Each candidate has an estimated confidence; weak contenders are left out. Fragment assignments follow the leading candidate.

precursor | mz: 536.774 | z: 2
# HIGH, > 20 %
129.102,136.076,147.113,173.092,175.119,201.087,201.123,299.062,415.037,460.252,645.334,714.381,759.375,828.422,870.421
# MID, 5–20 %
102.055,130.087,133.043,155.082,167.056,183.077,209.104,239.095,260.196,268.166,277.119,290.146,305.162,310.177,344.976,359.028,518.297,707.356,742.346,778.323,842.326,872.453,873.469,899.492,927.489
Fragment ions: {"y(1)": 175.119, "y(2)": 290.146, "y(4)": 460.252, "y(6)": 645.334, "y(7)": 759.375, "y(8)": 872.453, "b(2)": 201.087, "y(7)-NH3": 742.346, "b(2)-H2O": 183.077, "a(1)": 102.055, "a(2)": 173.092}
Shortlist:
* EAINGQGIDR	99%
PTMs: none | Formula: C43H73N15O17 | Matched intensity: 30% | Bond coverage: 6 of 9

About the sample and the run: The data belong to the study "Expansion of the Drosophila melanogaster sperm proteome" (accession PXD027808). The biological source of the sample is Drosophila melanogaster. Conditions of this sample: strain: w1118; material: sperm from seminal vesicles; time: 7 days old; medium: cornmeal medium. The enzyme used for digestion was trypsin. The data come from Q Exactive.